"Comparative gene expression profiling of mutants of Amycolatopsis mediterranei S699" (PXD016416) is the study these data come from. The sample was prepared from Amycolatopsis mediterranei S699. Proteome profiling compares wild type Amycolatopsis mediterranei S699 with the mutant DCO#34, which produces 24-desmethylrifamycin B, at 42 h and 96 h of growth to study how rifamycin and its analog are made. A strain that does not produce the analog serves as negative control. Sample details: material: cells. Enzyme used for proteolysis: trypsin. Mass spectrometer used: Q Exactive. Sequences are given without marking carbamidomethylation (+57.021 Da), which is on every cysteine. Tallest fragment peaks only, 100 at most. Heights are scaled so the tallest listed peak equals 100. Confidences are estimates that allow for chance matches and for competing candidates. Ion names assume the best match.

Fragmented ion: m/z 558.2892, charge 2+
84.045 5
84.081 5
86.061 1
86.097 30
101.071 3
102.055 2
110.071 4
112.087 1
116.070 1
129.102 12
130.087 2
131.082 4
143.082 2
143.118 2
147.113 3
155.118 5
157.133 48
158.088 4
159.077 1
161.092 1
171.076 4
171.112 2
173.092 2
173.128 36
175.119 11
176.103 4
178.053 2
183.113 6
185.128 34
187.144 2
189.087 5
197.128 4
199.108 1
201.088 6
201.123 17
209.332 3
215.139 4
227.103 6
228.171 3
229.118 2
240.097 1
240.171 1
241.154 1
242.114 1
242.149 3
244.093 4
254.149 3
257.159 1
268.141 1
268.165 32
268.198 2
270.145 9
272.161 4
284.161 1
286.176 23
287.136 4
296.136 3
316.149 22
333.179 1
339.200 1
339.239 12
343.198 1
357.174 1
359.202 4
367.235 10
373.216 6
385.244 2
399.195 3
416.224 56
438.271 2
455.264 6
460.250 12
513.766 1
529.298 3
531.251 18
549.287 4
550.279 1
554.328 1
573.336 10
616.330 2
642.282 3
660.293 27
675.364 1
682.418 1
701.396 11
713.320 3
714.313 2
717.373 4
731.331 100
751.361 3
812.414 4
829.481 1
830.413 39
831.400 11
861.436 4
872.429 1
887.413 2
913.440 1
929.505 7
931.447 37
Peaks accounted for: 175.119 y1, 359.202 y3, 416.224 y4, 531.251 y5, 660.293 y6, 731.331 y7, 931.447 y9, 185.128 b2, 286.176 b3, 385.244 b4, 399.195 y4-NH3, 642.282 y6-H2O, 713.320 y7-H2O, 913.440 y9-H2O, 513.766 y10-H2O++, 268.165 b3-H2O, 367.235 b4-H2O, 438.271 b5-H2O, 157.133 a2, 549.287 precursor-H2O++, 143.118 VA-CO internal, 171.112 VA internal, 173.092 AE-CO internal, 173.128 TV-CO internal, 183.113 TV-H2O internal, 187.144 LT-CO internal, 197.128 LT-H2O internal, 201.088 AE internal, 201.123 TV internal, 215.139 LT internal, 242.114 GPS internal, 254.149 TVA-H2O internal, 272.161 TVA internal, 84.045 E-H2O immonium, 86.097 L/I immonium, 102.055 E immonium, 112.087 R-NH3 immonium
Best candidate: ALTVAEDGPSR (confidence 99%)
Elemental formula: C46H78N14O18
Theoretical neutral mass: 1114.5619 Da
Bond coverage: 8 of 10
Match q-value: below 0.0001
Protein: NADPH:quinone reductase and related Zn-dependent oxidoreductase (RAM_22715, A0A9R0NYL4)
Species: Amycolatopsis mediterranei
Order not fixed by the main ion series: A1-L2, P9-S10